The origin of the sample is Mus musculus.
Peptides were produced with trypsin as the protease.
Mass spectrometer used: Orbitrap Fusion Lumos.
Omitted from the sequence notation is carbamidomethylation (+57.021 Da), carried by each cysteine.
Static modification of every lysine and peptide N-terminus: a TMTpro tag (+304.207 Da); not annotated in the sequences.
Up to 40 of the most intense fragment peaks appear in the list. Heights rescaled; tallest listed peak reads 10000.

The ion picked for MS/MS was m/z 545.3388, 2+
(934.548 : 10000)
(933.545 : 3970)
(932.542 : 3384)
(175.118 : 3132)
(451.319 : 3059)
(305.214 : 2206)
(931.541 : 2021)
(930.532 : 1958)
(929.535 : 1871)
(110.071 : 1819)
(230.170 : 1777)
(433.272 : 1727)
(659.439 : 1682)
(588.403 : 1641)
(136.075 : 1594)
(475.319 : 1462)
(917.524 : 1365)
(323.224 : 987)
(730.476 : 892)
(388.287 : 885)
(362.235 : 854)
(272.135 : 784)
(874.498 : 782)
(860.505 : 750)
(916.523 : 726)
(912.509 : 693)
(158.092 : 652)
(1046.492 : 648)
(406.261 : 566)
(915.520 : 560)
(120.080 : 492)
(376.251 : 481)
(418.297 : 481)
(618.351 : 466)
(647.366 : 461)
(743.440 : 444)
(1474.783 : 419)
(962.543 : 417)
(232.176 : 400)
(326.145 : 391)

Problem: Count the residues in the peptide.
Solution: The peptide is 8 residues long.

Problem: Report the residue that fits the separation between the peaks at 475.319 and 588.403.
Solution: Observed difference: 113.084. Matching residue: leucine or isoleucine (L/I). Residue mass: 113.084.

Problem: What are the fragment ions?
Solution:
y1 +R: 175.118
b1 +G: 362.235
b2 +I: 475.319
b3 +L: 588.403
b4 +A: 659.439
b5 +A: 730.476
y1-NH3: 158.092
y2-NH3: 272.135
whole tag: 305.214

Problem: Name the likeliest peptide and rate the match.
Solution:
- GILAAANR | confident

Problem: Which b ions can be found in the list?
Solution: b1, b2, b3, b4 and b5.